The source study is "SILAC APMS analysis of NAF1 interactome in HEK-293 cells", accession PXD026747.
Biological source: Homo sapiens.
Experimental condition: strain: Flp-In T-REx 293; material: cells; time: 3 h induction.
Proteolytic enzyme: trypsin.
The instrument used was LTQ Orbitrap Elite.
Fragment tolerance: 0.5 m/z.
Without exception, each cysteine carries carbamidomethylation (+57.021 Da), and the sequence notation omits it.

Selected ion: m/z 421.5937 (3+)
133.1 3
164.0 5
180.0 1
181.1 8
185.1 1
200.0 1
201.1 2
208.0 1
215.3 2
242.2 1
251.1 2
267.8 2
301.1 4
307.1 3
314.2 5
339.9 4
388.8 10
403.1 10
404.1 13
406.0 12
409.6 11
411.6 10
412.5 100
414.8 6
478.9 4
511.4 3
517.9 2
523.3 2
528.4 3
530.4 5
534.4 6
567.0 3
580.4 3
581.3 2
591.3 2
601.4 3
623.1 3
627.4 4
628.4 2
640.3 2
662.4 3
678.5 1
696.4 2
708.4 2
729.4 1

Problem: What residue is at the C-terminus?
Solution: K, lysine.

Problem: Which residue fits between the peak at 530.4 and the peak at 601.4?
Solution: Gap of 71.0 observed, consistent with residue mass 71.0 for alanine (A).

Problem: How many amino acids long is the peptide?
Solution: A total of 13 residues.

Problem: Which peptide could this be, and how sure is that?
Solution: K(+4)TGPAAAQVQVGK(+4), probability 0.99

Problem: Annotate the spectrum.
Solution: y3 (307.1), y5 (534.4), y6 (662.4), y8++ (403.1), b6 (530.4), b7 (601.4), b8 (729.4), b9++ (414.8), b10++ (478.9), b11++ (528.4), y1-H2O (133.1), b9-H2O++ (406.0)

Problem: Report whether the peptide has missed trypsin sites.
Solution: Count: 0.

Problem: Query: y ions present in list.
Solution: y3, y5, y6 and y8.

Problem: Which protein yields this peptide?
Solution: Treacle protein (TCOF1, Q13428), residues 458 to 470.

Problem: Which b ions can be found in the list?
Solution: b6, b7, b8, b9, b10 and b11.